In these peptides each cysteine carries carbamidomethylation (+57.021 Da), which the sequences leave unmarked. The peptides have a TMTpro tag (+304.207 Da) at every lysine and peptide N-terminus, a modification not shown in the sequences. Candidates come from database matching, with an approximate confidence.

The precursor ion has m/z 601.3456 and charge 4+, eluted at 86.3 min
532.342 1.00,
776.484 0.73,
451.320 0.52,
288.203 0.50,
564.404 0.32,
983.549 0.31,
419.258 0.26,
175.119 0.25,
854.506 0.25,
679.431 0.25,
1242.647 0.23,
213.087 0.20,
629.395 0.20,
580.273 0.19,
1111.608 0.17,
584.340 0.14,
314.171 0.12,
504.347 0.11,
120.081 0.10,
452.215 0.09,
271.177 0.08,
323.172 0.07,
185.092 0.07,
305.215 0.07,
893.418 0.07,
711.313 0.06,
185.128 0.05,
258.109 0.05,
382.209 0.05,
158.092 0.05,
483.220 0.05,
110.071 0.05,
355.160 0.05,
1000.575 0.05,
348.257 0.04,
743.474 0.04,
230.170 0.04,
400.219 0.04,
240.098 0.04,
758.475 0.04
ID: NLPPQEQMISALPDIK
Probability correct: 99%
Modified residues: only the fixed ones; Molecular formula: C95[13C]14H182N22[15N]4O31S; Error: -0.1 ppm; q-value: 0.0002; Protein: Protein phosphatase 1G (Ppm1g, F1LNI5)
Ion assignments: 185.092 int(PD-28); 185.128 int(AL); 213.087 int(PD); 240.098 int(QE-18); 258.109 int(QE); 305.215 whole tag; 323.172 int(PPQ); 355.160 int(PQE); 419.258 b1; 451.320 y1; 452.215 int(PPQE); 483.220 int(PQEQ); 504.347 a2; 532.342 b2; 564.404 y2; 580.273 int(PPQEQ); 629.395 b3; 679.431 y3; 711.313 int(PPQEQM); 758.475 y4-18; 776.484 y4; 854.506 b5; 983.549 b6; 1111.608 b7; 1242.647 b8

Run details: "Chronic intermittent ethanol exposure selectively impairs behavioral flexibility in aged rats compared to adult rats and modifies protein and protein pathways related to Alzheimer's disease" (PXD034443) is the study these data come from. The sample comes from Rattus norvegicus. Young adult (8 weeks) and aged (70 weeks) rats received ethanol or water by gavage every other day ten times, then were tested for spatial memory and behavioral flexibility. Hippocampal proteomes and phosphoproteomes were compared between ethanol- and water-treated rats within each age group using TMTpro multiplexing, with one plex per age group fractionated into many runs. The sample: material: hippocampus; time: aged (70 weeks old at start); tmt mix: ethanol gavage and water gavage rats; fraction: 4. The protease here was trypsin. Source instrument: Q Exactive HF.